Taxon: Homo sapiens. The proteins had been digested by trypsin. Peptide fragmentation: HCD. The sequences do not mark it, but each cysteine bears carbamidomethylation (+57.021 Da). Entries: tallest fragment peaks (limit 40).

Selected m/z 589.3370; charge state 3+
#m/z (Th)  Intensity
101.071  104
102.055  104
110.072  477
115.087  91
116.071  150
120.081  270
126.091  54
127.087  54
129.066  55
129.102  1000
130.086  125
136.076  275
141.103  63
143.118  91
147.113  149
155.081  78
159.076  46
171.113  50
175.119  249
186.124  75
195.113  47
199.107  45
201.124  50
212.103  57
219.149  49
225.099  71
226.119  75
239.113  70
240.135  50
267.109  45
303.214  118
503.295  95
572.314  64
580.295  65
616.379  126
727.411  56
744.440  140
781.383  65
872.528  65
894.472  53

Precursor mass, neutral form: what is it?
The value is 1764.989 Da, the product of (m/z − 1.00728) and 3.

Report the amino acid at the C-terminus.
Arginine [R].

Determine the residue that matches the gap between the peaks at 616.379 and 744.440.
Spacing 128.061 -> glutamine (Q), residue mass 128.059.

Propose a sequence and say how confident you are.
1) KSHEAEVLKQLAEKR (confidence 99%)

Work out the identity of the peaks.
101.071 → imm. Q
102.055 → imm. E
110.072 → imm. H
175.119 → y1
199.107 → b2-17
303.214 → y2
503.295 → y4
616.379 → y5
727.411 → y6-17
744.440 → y6
781.383 → b7
872.528 → y7
894.472 → b8